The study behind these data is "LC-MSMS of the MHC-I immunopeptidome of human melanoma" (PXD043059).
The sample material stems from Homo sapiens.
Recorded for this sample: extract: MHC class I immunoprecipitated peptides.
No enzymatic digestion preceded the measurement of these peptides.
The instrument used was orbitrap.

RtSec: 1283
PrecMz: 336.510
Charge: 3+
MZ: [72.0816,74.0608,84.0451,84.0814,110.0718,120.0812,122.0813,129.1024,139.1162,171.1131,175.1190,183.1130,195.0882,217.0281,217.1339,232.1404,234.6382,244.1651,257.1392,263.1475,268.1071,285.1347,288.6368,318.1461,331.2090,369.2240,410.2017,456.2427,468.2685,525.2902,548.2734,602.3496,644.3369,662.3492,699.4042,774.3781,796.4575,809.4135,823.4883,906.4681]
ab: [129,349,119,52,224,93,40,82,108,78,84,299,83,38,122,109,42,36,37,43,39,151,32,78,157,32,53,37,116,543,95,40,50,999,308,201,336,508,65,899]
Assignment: TPFHGHVGR
Confidence: very strong
Calculated monoisotopic mass: 1006.5097 Da
Bonds covered: 8 of 8
Taxon: Homo sapiens
Interpreted peaks: immonium V 72.0816; a1 74.0608; immonium H 110.0718; immonium F 120.0812; a2 171.1131; y1 175.1190; int(HG) 195.0882; y2 232.1404; y4^2+ 234.6382; int(FH-CO) 257.1392; y5^2+ 263.1475; int(FH) 285.1347; y3 331.2090; y4 468.2685; y5 525.2902; y6 662.3492; y7 809.4135; y8 906.4681